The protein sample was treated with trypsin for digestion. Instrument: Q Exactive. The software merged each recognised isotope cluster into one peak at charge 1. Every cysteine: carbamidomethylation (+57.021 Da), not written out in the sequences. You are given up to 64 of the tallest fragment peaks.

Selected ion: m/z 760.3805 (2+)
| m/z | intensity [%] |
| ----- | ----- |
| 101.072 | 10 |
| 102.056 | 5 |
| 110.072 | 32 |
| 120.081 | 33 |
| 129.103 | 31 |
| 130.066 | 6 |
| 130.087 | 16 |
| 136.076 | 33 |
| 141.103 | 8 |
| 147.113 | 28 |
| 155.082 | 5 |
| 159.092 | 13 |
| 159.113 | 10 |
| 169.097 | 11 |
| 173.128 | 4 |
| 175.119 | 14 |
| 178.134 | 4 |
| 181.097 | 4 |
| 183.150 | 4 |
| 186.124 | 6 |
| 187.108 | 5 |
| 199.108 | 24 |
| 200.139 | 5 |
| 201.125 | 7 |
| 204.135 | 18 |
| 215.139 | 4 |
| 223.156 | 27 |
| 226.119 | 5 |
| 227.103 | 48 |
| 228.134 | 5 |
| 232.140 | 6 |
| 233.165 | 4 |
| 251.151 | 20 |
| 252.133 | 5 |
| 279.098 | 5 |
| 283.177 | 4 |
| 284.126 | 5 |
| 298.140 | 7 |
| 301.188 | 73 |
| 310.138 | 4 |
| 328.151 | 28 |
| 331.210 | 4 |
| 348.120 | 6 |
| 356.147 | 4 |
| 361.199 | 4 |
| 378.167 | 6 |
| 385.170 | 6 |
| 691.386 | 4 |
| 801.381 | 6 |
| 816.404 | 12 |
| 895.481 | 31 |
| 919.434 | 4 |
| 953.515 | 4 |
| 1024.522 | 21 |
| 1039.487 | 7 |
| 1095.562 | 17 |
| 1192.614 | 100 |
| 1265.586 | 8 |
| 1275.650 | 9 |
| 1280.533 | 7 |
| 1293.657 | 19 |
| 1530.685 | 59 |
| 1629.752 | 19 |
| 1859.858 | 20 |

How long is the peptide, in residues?
The peptide is 14 residues long.

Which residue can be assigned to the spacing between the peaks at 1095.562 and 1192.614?
gap=97.052; residue=proline (P); residue mass=97.053

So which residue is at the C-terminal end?
R (arginine).

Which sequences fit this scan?
PETPAEGFNFVVGR
Conf.: 99%

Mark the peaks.
y1+ = 175.119 | y2+ = 232.140 | y3+ = 331.210 | y6+ = 691.386 | y8+ = 895.481 | y9+ = 1024.522 | y10+ = 1095.562 | y11+ = 1192.614 | y12+ = 1293.657 | b2+ = 227.103 | b3+ = 328.151 | y12-H2O+ = 1275.650 | b3-H2O+ = 310.138 | a2+ = 199.108 | internal-PAE = 298.140 | immonium E = 102.056 | immonium F = 120.081

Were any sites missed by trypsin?
Count: 0.

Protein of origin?
Calpain, putative (Tb08.28A12.350, Q57WJ7), residues 614 to 627; number of other genes with the same peptide: 1.

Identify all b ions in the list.
b2 and b3.

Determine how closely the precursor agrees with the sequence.
Theoretical m/z 760.3806; mass error -0.2 ppm.